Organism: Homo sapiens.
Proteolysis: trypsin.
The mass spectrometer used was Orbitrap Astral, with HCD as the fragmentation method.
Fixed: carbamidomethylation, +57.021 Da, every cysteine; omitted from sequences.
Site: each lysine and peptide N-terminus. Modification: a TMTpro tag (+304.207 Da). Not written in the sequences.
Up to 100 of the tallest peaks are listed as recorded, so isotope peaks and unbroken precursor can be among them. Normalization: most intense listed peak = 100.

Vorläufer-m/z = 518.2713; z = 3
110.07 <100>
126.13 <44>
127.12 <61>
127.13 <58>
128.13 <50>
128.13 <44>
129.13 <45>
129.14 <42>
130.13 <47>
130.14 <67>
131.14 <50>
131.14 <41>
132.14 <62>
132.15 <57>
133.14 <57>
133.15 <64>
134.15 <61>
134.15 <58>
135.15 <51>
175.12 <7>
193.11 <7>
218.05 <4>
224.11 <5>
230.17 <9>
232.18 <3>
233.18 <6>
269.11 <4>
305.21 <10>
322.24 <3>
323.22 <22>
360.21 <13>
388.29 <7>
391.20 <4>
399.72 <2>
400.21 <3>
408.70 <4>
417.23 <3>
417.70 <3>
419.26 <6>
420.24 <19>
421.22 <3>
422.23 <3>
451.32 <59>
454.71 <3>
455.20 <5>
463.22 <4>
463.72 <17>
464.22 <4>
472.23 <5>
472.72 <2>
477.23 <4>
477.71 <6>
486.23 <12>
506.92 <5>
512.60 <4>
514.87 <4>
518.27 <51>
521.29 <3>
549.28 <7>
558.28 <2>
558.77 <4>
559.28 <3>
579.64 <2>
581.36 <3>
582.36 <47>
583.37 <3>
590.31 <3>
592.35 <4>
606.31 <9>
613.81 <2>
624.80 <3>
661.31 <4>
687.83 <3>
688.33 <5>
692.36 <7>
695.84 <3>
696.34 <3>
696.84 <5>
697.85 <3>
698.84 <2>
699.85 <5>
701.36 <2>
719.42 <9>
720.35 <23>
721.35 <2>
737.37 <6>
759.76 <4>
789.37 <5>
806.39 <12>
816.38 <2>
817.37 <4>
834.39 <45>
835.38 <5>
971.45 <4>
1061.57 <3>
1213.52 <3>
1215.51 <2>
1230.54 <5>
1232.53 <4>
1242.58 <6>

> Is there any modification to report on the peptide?
None.

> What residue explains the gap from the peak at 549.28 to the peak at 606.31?
The match is glycine (G): gap 57.03, residue mass 57.02.

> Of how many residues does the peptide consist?
8 residues in total.

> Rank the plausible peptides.
1. DEGNNHMK - 99%

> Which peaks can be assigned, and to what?
110.07 imm. H; 126.13 reporter; 127.12 reporter; 127.13 reporter; 128.13 reporter; 128.13 reporter; 129.13 reporter; 129.14 reporter; 130.13 reporter; 130.14 reporter; 131.14 reporter; 131.14 reporter; 132.14 reporter; 132.15 reporter; 133.14 reporter; 133.15 reporter; 134.15 reporter; 134.15 reporter; 135.15 reporter; 269.11 internal-HM; 305.21 cleaved tag; 360.21 y3++; 417.23 y4++; 420.24 b1; 451.32 y1; 477.71 b6-NH3++; 486.23 b6++; 512.60 precursor-NH3+++; 518.27 precursor+++; 521.29 a2; 549.28 b2; 558.28 y7-H2O++; 558.77 y7-NH3++; 582.36 y2; 583.37 y2 isotope; 606.31 b3; 692.36 a4; 719.42 y3; 720.35 b4; 721.35 b4 isotope; 806.39 a5; 816.38 b5-H2O; 817.37 b5-NH3; 834.39 b5; 971.45 b6